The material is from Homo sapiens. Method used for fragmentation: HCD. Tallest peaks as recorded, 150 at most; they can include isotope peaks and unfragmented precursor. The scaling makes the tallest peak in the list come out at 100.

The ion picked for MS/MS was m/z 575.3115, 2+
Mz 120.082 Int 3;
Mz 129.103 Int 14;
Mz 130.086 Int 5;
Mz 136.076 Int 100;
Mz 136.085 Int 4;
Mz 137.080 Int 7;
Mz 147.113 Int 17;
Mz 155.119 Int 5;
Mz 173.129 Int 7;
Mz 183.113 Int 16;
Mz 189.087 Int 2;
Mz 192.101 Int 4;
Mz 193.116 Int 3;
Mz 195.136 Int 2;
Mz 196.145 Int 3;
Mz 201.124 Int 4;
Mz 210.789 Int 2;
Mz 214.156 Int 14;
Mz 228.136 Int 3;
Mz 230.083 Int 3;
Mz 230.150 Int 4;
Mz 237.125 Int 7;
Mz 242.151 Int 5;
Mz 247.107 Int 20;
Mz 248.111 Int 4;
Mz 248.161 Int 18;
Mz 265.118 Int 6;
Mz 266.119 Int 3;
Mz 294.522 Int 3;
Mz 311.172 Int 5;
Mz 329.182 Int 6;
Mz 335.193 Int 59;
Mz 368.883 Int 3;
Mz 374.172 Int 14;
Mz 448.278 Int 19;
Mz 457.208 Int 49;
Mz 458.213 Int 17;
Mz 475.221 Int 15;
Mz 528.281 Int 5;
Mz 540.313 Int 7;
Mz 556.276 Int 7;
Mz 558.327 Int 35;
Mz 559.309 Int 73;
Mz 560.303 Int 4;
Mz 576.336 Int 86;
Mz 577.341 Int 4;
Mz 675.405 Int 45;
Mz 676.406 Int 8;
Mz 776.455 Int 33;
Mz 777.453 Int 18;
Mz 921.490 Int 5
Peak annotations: 147.113 y1 +K, 248.161 y2 +T, 335.193 y3 +S, 448.278 y4 +I, 675.405 y6 +VQ, 776.455 y7 +T, 374.172 b3 +(pyro)-QVY, 475.221 b4 +T, 129.103 y1-H2O, 130.086 y1-NH3, 230.150 y2-H2O, 558.327 y5-H2O, 559.309 y5-NH3, 457.208 b4-H2O, 556.276 b5-H2O, 183.113 a2, 173.129 internal-TV-CO, 189.087 internal-ST, 201.124 internal-TV, 214.156 internal-QI-CO, 228.136 internal-VQ, 237.125 internal-YT-CO, 242.151 internal-QI, 247.107 internal-YT-H2O, 265.118 internal-YT, 311.172 internal-TVQ-H2O, 329.182 internal-TVQ, 136.076 imm. Y, 137.080 imm. Y M+1, 248.111 internal-YT-H2O M+1, 458.213 b4-H2O M+1, 676.406 y6 M+1, 777.453 y7 M+1
Match: (pyro)-QVYTVQISTK
Reliability: confident, 99%
Elemental formula: C52H84N12O17; Monoisotopic mass: 1148.6077 Da; Error: +0.6 ppm; Matched intensity: 81%; Bonds covered: 6 of 9; From protein: Tissue factor (F3, P13726); Location: 64-73; Organism: Homo sapiens; Precursor neutral mass: 1148.608 Da